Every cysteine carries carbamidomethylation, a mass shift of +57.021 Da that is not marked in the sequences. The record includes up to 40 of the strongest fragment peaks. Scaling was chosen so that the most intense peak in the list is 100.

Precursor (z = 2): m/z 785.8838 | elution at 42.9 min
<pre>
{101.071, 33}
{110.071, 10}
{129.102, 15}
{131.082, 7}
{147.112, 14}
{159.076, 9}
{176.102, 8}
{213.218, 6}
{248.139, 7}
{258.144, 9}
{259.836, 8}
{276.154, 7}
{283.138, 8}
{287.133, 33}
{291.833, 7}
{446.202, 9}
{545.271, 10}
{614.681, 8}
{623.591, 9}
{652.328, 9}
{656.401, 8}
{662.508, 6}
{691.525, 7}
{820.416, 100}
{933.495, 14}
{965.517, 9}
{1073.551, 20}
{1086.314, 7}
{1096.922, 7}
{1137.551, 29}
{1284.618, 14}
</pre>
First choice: TGQFGM(ox)IPANYVEK, confident, 99%
Formula: C70H107N17O22S
Calculated monoisotopic mass: 1569.7497 Da
Mass error: +2.1 ppm
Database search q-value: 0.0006
From protein: LIM and SH3 domain protein Lasp-like (LOC116300074, A0A6P8IDY0)
Measured neutral mass: 1569.753 Da
Order not shown by the fragments: T1-G2, G5-M6, P8-A9, N10-V12
Peak assignments: [(820.42, "y7"), (101.07, "imm Q"), (287.13, "b3"), (1137.55, "y10"), (1073.55, "y10-CH4SO"), (129.10, "y1-H2O"), (933.50, "y8"), (147.11, "y1"), (1284.62, "y11"), (545.27, "PANYV internal"), (446.20, "PANY internal"), (159.08, "b2"), (258.14, "y2-H2O"), (652.33, "y5"), (283.14, "PAN internal"), (276.15, "y2"), (131.08, "a2")]

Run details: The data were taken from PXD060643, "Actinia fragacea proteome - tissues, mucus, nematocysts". Origin (species): Actinia fragacea. Digestion enzyme: trypsin. Note that the instrument was Q Exactive HF.